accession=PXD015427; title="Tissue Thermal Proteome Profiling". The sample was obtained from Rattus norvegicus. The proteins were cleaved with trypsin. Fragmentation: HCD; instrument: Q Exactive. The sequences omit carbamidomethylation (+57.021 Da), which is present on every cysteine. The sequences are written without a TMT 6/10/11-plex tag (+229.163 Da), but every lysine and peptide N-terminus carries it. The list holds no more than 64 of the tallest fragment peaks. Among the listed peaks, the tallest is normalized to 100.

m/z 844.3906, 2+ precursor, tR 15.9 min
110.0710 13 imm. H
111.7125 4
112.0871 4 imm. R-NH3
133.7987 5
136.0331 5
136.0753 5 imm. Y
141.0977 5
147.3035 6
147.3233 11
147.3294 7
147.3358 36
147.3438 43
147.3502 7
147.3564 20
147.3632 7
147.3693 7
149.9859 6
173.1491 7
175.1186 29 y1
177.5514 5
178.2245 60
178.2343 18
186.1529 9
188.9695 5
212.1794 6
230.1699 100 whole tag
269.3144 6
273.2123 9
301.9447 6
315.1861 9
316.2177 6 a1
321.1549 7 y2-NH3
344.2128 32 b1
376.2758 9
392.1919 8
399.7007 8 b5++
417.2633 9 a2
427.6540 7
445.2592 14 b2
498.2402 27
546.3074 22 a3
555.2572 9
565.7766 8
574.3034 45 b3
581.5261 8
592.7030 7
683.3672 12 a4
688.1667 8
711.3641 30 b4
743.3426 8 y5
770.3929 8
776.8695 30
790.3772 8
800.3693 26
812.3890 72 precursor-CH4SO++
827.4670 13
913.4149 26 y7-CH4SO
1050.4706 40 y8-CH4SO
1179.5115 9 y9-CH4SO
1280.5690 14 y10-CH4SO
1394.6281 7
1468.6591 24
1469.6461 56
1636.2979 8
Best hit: NTEHSM[+15.9949]NYQYR
Confidence: almost certain
Mods: oxidation on M6; Precursor error: +2.6 ppm; Intensity explained: 47%; Neutral mass: 1686.767 Da; Residues whose order the peaks leave open: N7-Y10